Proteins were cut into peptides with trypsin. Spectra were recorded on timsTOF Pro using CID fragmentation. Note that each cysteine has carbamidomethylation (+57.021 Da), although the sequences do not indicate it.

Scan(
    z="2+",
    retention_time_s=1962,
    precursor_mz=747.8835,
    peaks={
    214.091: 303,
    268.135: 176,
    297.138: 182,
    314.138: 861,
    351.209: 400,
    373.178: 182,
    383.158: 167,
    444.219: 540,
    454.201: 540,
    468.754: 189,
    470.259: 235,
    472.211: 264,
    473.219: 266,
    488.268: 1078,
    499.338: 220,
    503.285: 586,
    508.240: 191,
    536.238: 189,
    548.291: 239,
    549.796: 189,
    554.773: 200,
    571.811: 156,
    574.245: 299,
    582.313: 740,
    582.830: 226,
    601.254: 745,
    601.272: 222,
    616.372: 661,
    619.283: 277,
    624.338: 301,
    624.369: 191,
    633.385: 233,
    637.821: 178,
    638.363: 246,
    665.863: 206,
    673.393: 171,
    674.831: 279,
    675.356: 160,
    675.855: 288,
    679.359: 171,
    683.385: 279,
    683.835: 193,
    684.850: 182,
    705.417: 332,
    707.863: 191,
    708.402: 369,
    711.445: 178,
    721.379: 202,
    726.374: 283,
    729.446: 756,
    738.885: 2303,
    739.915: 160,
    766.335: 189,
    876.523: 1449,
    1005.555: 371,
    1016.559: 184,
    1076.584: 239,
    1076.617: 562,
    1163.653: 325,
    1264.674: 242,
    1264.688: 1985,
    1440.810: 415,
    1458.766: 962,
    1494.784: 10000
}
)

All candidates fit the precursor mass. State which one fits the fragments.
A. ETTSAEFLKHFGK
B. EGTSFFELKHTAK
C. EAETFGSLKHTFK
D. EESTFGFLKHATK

Choice A (ETTSAEFLKHFGK). Matched ions (b and y): 11 for A, 1 for B, 1 for C and 1 for D.

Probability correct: 0.99
Explained peaks: 314.138 b3-18, 351.209 y3, 472.211 b5-18, 488.268 y4, 503.285 y8^2, 582.313 y10^2, 601.254 b6-18, 616.372 y5, 624.338 y11-17^2, 637.821 b11-17^2, 674.831 b12^2, 729.446 y6, 738.885 p-18^2, 766.335 b7, 876.523 y7, 1005.555 y8, 1076.584 y9, 1264.674 y11